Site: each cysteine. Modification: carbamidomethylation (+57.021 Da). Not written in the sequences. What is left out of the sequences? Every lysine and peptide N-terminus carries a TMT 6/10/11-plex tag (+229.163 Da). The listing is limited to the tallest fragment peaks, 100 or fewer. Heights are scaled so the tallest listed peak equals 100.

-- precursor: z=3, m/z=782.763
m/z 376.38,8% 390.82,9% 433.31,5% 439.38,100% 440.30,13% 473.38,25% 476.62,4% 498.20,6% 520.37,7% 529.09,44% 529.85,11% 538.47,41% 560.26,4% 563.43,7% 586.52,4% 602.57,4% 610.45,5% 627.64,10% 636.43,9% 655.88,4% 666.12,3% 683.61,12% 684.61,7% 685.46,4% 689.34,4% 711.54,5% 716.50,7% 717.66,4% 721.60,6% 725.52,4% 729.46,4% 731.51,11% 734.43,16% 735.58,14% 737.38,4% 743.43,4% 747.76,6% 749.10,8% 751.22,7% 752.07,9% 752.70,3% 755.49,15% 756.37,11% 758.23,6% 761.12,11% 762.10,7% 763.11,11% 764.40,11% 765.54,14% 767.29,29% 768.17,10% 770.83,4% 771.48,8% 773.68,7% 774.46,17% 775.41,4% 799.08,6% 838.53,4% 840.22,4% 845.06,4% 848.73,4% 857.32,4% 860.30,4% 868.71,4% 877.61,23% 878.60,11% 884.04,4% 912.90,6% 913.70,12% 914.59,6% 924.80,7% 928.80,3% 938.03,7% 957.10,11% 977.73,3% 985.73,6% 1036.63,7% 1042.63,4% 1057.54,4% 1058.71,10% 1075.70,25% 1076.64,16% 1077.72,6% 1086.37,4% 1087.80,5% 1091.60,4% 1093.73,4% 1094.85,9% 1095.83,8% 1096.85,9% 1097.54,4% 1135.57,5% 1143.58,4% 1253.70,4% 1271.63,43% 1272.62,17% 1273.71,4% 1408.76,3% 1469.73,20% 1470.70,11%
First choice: TDQEAPNASQPTPPPLPK (confident)
Mods: only the fixed ones | Molecular formula: C98[13C]8H170N24[15N]2O33 | Theoretical neutral mass: 2345.2633 Da | Intensity explained: 47% | Backbone bonds with an ion: 10 of 17 | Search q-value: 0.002 | Protein match: Inactive tyrosine-protein kinase PEAK1 (PEAK1, Q9H792) | Protein's organism: Homo sapiens | Stretches of unproven order: T1-A5, P6-A8, P11-T12
Ion assignments:
mz,ion
376.38,y1
473.38,y2
586.52,y3
683.61,y4
390.82,y5 2+
877.61,y6
439.38,y6 2+
1075.70,y8
538.47,y8 2+
602.57,y9 2+
774.46,b5
529.09,b8 2+
1143.58,b9
1271.63,b10
636.43,b10 2+
1469.73,b12
1058.71,y8-NH3
684.61,y4 M+1
775.41,b5 M+1
878.60,y6 M+1
1076.64,y8 M+1
1272.62,b10 M+1
1470.70,b12 M+1

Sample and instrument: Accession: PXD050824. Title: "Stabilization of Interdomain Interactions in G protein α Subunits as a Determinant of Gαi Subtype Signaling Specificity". The sample was prepared from Homo sapiens. Protease: trypsin. MS/MS on Orbitrap Fusion, fragmentation by CID. Expect fragment mass errors of up to 0.5 m/z.